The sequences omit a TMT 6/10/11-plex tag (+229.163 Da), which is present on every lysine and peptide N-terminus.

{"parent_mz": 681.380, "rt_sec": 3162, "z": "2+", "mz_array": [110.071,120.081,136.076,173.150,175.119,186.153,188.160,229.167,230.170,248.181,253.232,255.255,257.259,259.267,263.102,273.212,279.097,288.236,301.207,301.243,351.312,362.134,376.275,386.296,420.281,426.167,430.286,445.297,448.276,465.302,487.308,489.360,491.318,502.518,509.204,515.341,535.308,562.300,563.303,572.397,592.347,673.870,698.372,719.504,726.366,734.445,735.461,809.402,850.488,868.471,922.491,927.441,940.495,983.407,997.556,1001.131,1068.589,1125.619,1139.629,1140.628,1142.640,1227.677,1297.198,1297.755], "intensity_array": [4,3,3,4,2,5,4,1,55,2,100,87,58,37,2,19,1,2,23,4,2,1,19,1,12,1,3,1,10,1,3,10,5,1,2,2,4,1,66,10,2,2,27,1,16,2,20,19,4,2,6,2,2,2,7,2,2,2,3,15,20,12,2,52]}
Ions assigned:
120.081 Imm-F
136.076 Imm-Y
230.170 tag ion
273.212 a1
301.207 b1
376.275 y1
420.281 a2
426.167 int(FDY)
448.276 b2
489.360 y2
535.308 a3
563.303 b3
572.397 y3-CH4SO
698.372 a4
726.366 b4
735.461 y4-CH4SO
809.402 b5-CH4SO
850.488 y5-CH4SO
922.491 b6-CH4SO
997.556 y6-CH4SO
Top candidate: AFDYM[Oxidation]LK, confident, 99%
PTMs: oxidation on M5
Chemical formula: C58[13C]8H102N10[15N]2O16S
Calculated mass: 1360.7467 Da
Matched intensity: 42%
Cleavages seen: 6 of 6
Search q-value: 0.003

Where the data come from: Sample organism: Lathyrus oleraceus subsp. oleraceus. The sample: material: seed protein isolate. Proteins were cut into peptides with trypsin. Recorded on Q Exactive.